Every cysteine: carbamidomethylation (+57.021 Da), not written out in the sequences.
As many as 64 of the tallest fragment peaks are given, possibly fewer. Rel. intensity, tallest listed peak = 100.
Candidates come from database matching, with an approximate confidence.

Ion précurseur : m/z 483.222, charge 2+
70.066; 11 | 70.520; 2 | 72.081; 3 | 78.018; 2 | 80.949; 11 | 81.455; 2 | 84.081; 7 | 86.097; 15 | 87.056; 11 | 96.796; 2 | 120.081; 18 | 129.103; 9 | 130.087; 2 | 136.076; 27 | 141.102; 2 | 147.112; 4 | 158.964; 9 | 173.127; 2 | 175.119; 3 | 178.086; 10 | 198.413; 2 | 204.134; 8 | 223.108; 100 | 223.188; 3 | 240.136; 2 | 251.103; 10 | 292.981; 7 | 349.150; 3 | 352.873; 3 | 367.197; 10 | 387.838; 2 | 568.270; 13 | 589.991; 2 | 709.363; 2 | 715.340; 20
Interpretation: SYFSNYGK
Confidence in the match: 0.99
Monoisotopic mass: 964.4290 Da; Protein: Cerevisin (BJF96_g5295, L7W2D0); Residues: 357-364; Organism: Verticillium dahliae
Ions assigned: Imm-K-NH3 (84.08); Imm-N (87.06); Imm-F (120.08); y1-H2O (129.10); y1-NH3 (130.09); Imm-Y (136.08); y1 (147.11); y2 (204.13); a2 (223.11); b2 (251.10); int. FSN (349.15); y3 (367.20); y5 (568.27); y6 (715.34)

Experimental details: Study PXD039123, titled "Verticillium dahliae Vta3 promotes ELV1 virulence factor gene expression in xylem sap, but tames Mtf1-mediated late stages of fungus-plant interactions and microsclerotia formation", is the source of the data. Taxon: Verticillium dahliae JR2. Sample details: strain: JR2; material: mycelium; medium: potato dextrose medium; time: 5 days growth; extract: GFP-Trap pull-down eluate. Peptides were produced with trypsin as the protease. Measured on Q Exactive HF. The software merged each recognised isotope cluster into one peak at charge 1.